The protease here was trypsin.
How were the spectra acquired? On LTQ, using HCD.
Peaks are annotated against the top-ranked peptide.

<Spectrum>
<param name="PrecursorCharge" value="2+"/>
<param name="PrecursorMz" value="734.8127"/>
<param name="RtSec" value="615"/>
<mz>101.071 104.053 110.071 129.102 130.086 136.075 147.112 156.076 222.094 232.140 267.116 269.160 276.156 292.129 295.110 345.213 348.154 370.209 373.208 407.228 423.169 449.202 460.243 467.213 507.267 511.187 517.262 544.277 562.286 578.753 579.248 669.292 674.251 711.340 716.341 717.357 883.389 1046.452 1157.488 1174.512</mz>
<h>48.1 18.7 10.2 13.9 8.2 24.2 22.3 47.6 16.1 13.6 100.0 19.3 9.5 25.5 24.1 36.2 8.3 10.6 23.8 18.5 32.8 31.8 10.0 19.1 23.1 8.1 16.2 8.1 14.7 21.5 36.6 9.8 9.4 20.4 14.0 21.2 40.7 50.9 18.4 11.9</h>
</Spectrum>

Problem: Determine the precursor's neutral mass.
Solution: Neutral mass = 2 × (m/z − 1.00728) = 1467.611 Da.

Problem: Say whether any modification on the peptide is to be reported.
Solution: No modifications to list.

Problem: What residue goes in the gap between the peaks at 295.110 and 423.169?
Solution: Peak-to-peak difference 128.059; matches glutamine (Q), residue mass 128.059.

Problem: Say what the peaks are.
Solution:
mz,ion
147.112,y(1) +K
276.156,y(2) +E
373.208,y(3) +P
460.243,y(4) +S
517.262,y(5) +G
711.340,y(7) +GH
883.389,y(9) +GD
1046.452,y(10) +Y
1174.512,y(11) +Q
669.292,y(12)^2 +Y
295.110,b(2) +MY
423.169,b(3) +Q
129.102,y(1)-H2O
130.086,y(1)-NH3
1157.488,y(11)-NH3
578.753,y(11)-H2O^2
579.248,y(11)-NH3^2
267.116,a(2)
292.129,internal YQ
101.071,Q immonium
104.053,M immonium
110.071,H immonium
136.075,Y immonium

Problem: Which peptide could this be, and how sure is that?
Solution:
1. MYQYGDGHGSPEK: 99%

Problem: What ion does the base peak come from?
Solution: The ion observed at m/z 267.116 is a(2). It represents the first 2 residues (MY), charge 1+, minus CO.

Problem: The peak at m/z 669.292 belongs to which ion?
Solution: m/z: 669.292 | Ion: y(12)^2 | Description: the last 12 residues (YQYGDGHGSPEK), charge 2+

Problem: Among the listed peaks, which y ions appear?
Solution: y1, y2, y3, y4, y5, y7, y9, y10, y11 and y12.

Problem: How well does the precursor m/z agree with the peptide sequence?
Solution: The calculated value is m/z 734.8117, and the resulting error is +1.3 ppm.